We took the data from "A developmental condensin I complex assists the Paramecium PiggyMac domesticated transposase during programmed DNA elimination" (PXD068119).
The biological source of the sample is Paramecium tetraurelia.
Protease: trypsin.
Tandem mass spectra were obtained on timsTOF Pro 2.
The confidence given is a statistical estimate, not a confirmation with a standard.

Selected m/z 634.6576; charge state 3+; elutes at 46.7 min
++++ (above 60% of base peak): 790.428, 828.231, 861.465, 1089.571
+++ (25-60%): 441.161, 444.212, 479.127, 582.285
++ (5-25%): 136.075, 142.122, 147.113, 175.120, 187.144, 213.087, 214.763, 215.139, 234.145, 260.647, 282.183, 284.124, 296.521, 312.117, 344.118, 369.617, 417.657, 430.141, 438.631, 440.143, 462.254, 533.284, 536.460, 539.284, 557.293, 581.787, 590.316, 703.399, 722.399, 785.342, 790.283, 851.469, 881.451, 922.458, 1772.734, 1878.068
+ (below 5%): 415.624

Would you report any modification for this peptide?
No, none.

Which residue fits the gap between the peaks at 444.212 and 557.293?
A residue mass of 113.084, that of leucine or isoleucine (L/I), matches the observed gap of 113.081.

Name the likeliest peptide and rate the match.
LTNDLQNNQASLQDLSK (99%)

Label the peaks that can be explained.
147.113 (y(1)+); 234.145 (y(2)+); 462.254 (y(4)+); 590.316 (y(5)+); 703.399 (y(6)+); 790.428 (y(7)+); 861.465 (y(8)+); 215.139 (b(2)+); 444.212 (b(4)+); 557.293 (b(5)+); 539.284 (b(5)-H2O+); 187.144 (a(2)+)

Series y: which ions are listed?
y1, y2, y4, y5, y6, y7 and y8.

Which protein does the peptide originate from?
Uncharacterized protein (GSPATT00038472001, A0CHV3), residues 154 to 170.

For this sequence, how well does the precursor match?
The error is +1.0 ppm, given a calculated m/z of 634.6570.

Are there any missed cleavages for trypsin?
Missed cleavages: none.